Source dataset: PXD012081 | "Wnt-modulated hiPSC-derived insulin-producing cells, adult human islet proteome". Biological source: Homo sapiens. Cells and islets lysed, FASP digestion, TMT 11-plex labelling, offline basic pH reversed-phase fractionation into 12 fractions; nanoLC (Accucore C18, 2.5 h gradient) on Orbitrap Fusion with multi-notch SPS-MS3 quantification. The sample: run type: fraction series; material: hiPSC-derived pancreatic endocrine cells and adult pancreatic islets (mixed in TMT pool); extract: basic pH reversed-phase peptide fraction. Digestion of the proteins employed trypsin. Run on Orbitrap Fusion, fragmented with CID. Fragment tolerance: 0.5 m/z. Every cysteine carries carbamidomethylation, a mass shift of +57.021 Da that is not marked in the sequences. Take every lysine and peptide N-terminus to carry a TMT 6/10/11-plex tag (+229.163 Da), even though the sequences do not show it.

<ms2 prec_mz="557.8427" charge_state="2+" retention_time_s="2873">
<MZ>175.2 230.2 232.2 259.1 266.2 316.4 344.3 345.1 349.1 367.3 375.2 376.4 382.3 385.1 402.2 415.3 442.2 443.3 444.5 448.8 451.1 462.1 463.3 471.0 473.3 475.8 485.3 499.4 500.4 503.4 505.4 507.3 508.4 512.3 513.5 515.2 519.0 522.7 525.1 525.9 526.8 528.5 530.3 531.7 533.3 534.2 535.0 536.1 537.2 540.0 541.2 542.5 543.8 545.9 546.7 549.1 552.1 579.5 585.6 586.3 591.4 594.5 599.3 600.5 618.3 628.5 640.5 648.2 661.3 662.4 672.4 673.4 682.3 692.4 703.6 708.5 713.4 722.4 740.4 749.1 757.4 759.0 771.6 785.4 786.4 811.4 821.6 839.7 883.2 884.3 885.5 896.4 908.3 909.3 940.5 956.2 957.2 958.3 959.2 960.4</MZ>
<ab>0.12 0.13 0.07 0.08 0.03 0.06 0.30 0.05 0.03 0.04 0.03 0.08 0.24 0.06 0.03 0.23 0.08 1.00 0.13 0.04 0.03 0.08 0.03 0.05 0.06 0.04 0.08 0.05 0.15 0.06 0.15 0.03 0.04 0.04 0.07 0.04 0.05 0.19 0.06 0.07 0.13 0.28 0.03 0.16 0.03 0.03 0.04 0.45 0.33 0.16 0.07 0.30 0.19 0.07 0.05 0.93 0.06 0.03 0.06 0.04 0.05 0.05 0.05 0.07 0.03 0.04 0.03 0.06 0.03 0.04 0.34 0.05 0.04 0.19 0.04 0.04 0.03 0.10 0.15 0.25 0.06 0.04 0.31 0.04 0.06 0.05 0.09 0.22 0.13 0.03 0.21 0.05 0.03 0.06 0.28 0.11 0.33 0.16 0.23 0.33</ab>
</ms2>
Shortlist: {"NVIPSVTR": 0.99}
Modified residues: only the fixed ones
Monoisotopic mass: 1113.6709 Da
Backbone bonds with an ion: 5 of 7
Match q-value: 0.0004
Protein match: Mitochondrial genome maintenance exonuclease 1 (MGME1, Q9BQP7)
Location: 128-135
Organism: Homo sapiens
Peak identities:
* 175.2 = y1
* 259.1 = y2-NH3
* 316.4 = a1
* 344.3 = b1
* 375.2 = y3
* 415.3 = a2
* 443.3 = b2
* 444.5 = b2 M+1
* 528.5 = a3
* 549.1 = prec-H2O²⁺
* 672.4 = y6
* 673.4 = y6 M+1
* 722.4 = b5-H2O
* 740.4 = b5
* 771.6 = y7
* 821.6 = b6-H2O
* 839.7 = b6
* 940.5 = b7